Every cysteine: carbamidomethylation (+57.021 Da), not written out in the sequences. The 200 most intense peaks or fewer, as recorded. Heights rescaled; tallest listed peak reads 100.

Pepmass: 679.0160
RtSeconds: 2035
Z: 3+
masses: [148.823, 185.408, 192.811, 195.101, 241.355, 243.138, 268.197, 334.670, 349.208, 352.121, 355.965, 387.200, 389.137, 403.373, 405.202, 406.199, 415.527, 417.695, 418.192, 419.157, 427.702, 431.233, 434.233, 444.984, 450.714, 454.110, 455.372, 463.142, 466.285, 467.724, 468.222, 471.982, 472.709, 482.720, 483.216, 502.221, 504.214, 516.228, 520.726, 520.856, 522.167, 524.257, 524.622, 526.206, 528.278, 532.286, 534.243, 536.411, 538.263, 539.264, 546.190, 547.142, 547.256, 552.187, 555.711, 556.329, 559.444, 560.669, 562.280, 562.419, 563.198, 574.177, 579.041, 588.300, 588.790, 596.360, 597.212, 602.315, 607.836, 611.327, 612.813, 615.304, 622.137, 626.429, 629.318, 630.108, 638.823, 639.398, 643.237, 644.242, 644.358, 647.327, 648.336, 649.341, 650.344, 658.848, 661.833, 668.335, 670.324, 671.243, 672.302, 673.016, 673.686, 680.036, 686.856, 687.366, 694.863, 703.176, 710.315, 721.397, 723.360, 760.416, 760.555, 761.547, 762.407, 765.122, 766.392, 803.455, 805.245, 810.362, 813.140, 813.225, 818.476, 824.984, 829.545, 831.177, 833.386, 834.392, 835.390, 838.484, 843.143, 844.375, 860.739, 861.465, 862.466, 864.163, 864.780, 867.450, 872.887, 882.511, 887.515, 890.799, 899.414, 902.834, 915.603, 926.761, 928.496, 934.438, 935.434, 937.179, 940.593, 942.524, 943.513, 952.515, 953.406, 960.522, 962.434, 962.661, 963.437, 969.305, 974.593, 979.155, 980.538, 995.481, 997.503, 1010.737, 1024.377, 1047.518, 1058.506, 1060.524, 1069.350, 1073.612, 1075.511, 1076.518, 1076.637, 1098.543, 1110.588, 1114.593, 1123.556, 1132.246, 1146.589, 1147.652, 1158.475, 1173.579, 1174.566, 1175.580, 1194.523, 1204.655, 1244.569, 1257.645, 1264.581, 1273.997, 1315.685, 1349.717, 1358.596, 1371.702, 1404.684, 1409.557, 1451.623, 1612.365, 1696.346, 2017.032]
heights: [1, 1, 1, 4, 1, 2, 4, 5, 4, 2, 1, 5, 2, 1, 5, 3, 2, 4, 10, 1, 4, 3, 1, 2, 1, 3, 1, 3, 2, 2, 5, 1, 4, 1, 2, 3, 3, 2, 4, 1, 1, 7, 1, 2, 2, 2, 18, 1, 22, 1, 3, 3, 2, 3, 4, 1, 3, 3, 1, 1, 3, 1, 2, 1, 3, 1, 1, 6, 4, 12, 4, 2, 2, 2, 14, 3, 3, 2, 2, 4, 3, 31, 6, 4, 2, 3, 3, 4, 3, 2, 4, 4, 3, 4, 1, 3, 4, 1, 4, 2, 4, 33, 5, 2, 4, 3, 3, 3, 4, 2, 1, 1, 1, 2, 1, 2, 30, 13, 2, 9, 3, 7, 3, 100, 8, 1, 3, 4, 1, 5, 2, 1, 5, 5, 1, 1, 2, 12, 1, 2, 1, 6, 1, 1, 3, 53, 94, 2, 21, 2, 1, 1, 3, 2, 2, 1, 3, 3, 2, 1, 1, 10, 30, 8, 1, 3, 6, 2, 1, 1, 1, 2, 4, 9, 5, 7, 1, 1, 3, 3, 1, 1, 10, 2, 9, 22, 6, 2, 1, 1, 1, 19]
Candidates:
1. RLEETGM[+15.9949]ELVTLLEEEK - almost certain, 99%
PTMs: oxidation on M7; Formula: C86H147N21O33S; Theoretical neutral mass: 2034.0191 Da; Precursor error: +3.5 ppm; Backbone bonds with an ion: 11 of 16; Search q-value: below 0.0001; From protein: ADP-ribosylation factor-like protein 3 (AM587_10001320, W2M668); Species: Phytophthora nicotianae; Observed mass: 2034.026 Da; Residues the ladder does not order: R1-E4, E15-K17
Peaks accounted for: y7 861.465 | b8 962.434 | y8 960.522 | y6 760.416 | y5 647.327 | b7 833.386 | b9 1075.511 | b9^2+ 538.263 | b12-17 1371.702 | b8 isotope 963.437 | y4 534.243 | b5 629.318 | b7 isotope 834.392 | b5-18 611.327 | a8 934.438 | y9 1073.612 | y7 isotope 862.466 | b9 isotope 1076.518 | y5 isotope 648.336 | b10-64 1110.588 | y8-18 942.524 | b6-18^2+ 334.670 | y3 405.202 | b10 1174.566 | b12^2+ 694.863 | b6-18 668.335 | parent-18^3+ 673.016 | b8-18^2+ 472.709 | y5 2nd isotope 649.341 | a9 1047.518 | y7^2+ 431.233 | b11-18 1257.645 | y11 1349.717 | b9-17 1058.506 | y5 3rd isotope 650.344 | y4-18 516.228 | b7 2nd isotope 835.390 | b4 528.278 | a10 1146.589 | a8 isotope 935.434 | y8-17 943.513

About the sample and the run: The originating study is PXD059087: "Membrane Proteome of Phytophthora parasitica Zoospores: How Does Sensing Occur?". The origin of the sample is Phytophthora nicotianae. Sample details: material: zoospore flagella membrane fraction; time: zoospore stage; medium: V8 liquid medium, then 2% water agar for 7 days, zoospores released in water; extract: membrane-enriched (Mem-PER), SDS-PAGE gel band in-gel tryptic digest. Proteins were subjected to digestion with trypsin. The instrument used was timsTOF Pro.